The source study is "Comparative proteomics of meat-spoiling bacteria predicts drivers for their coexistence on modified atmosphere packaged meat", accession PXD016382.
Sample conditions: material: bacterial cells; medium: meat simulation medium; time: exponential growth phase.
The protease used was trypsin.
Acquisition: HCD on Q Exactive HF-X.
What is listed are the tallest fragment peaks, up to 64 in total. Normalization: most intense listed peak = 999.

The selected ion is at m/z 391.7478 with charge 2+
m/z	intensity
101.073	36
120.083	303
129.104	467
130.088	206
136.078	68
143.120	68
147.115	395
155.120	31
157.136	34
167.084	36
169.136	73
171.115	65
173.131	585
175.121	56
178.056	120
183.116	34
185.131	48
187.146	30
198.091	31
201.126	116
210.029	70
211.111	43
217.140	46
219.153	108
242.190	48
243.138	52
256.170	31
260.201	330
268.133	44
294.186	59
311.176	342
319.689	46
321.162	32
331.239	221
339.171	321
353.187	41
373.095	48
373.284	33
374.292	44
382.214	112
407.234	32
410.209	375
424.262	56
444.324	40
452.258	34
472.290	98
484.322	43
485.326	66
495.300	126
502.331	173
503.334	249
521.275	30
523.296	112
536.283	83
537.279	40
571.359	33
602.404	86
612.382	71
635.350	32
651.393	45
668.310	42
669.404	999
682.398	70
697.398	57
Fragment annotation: 147.115: y1 +K; 260.201: y2 +L; 331.239: y3 +A; 444.324: y4 +L; 612.382: y6 +N(-17.03)A; 669.404: y7 +G; 171.115: b2 +IG; 268.133: b3 +N(-17.03); 339.171: b4 +A; 452.258: b5 +L; 523.296: b6 +A; 129.104: y1-H2O; 130.088: y1-NH3; 242.190: y2-H2O; 321.162: b4-H2O; 143.120: a2; 311.176: a4; 424.262: a5; 495.300: a6; 256.170: internal ALA; 353.187: internal N(-17.03)ALA
Ranked matches:
* IGN(-17.03)ALALK (prob. 0.75)
* anything else (prob. 0.25)
Precursor neutral mass: 781.481 Da